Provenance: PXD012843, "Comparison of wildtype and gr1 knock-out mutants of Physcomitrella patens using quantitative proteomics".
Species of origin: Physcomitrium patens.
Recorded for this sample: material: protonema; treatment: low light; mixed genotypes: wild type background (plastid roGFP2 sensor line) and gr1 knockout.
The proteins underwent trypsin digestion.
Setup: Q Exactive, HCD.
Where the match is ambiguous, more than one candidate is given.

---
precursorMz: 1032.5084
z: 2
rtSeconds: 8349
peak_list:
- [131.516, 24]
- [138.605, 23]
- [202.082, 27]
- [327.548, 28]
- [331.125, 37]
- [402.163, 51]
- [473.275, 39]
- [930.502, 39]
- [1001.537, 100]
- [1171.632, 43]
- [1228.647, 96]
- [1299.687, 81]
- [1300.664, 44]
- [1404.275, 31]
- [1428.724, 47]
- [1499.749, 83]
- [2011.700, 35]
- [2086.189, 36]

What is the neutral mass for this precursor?
2063.002 Da, where the mass equals 2 times (m/z − 1.00728).

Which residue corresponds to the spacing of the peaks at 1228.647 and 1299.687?
The gap equals 71.040 and corresponds to alanine (A), which has a residue mass of 71.037.

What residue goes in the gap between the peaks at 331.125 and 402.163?
That is a gap of 71.038, so it matches alanine (A) (residue mass 71.037).

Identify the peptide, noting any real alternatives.
SNEAYAEAGGIAEQSIAQVR (99%)

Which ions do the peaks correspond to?
b2: 202.08
b3: 331.13
b4: 402.16
y4: 473.28
y8: 930.50
y9: 1001.54
y11: 1171.63
y12: 1228.65
y13: 1299.69
y14: 1428.72

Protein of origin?
Uncharacterized protein (LOC112283755, A9TKP2), residues 257 to 276.

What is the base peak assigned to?
Peak m/z 1001.537 -> y9: the last 9 residues (AEQSIAQVR), charge 1+.

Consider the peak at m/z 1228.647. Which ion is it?
The identity of the m/z 1228.647 peak is y12: the last 12 residues (GGIAEQSIAQVR), charge 1+.